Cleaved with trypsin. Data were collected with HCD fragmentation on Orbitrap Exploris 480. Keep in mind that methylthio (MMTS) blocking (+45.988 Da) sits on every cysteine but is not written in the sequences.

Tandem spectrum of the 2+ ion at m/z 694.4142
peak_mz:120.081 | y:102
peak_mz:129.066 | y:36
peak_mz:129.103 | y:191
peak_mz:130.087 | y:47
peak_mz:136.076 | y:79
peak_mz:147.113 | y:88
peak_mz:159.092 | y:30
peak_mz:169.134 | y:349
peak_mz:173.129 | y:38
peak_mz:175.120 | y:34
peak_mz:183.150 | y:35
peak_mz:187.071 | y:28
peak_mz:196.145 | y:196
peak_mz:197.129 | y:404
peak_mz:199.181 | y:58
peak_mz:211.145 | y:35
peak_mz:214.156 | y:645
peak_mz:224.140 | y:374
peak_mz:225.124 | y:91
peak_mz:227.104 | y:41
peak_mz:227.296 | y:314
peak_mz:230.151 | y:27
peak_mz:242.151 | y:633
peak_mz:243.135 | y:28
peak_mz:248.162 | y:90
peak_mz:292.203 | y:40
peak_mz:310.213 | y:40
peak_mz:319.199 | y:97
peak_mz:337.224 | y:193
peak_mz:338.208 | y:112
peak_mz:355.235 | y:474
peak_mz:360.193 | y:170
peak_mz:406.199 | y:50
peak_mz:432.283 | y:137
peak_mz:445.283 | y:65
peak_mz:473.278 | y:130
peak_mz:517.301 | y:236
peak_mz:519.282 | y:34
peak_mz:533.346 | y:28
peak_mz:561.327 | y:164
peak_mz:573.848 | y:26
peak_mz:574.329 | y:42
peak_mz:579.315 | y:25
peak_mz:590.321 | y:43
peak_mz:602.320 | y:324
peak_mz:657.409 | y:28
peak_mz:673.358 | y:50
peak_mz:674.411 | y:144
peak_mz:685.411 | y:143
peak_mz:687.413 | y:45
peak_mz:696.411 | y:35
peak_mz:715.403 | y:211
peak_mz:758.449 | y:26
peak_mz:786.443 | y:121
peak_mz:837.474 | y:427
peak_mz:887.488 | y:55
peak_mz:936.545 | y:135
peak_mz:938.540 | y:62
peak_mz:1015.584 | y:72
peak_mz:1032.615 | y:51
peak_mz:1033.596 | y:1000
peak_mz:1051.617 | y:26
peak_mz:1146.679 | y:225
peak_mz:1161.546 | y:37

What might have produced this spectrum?
1. QLLPVYIQ[Deamidated]IATK - 0.99

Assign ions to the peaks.
y1 147.113 | y2 248.162 | y3 319.199 | y4 432.283 | y5 561.327 | y6 674.411 | y7 837.474 | y8 936.545 | y9 1033.596 | y9^2 517.301 | y10 1146.679 | y10^2 573.848 | b2 242.151 | b3 355.235 | y1-H2O 129.103 | y1-NH3 130.087 | y2-H2O 230.151 | y9-H2O 1015.584 | b2-H2O 224.140 | b2-NH3 225.124 | b3-H2O 337.224 | b3-NH3 338.208 | b5-H2O 533.346 | b6-H2O 696.411 | b8-H2O 938.540 | b9-H2O 1051.617 | a2 214.156 | parent-H2O^2 685.411 | internal PV-CO 169.134 | internal LP-CO 183.150 | internal PV 197.129 | internal LP 211.145 | internal IQ[Deamidated] 243.135 | internal LPV 310.213 | internal PVY 360.193 | internal YIQ[Deamidated] 406.199 | internal LPVY 473.278 | internal YIQ[Deamidated]I 519.282 | internal PVYIQ[Deamidated] 602.320 | internal PVYIQ[Deamidated]I 715.403 | imm. Y 136.076

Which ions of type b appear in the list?
b2 and b3.